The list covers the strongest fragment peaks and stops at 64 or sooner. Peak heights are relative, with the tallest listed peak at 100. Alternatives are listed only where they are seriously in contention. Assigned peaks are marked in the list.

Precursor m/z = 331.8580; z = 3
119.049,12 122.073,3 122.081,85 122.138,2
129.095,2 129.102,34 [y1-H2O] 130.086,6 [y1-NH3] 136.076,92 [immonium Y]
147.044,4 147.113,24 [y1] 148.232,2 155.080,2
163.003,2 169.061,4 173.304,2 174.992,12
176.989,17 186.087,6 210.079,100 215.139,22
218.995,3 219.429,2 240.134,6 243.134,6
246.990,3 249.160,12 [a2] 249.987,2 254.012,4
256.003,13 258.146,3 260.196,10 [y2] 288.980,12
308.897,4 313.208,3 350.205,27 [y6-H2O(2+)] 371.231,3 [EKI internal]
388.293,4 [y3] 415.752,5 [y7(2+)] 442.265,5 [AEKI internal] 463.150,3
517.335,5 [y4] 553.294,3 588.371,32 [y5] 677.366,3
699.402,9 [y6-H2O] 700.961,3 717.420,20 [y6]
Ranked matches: {"YLEAEKIK": 0.99}
Chemical formula: C46H76N10O14 | Calculated mass: 992.5542 Da | Bond coverage: 7 of 7 | Protein: Coiled-coil domain-containing protein 172 (CCDC172, P0C7W6) | Residues: 198-205 | Protein's organism: Homo sapiens

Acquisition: The sample analysed here came from Homo sapiens. Protease: trypsin. The data were collected using HCD fragmentation.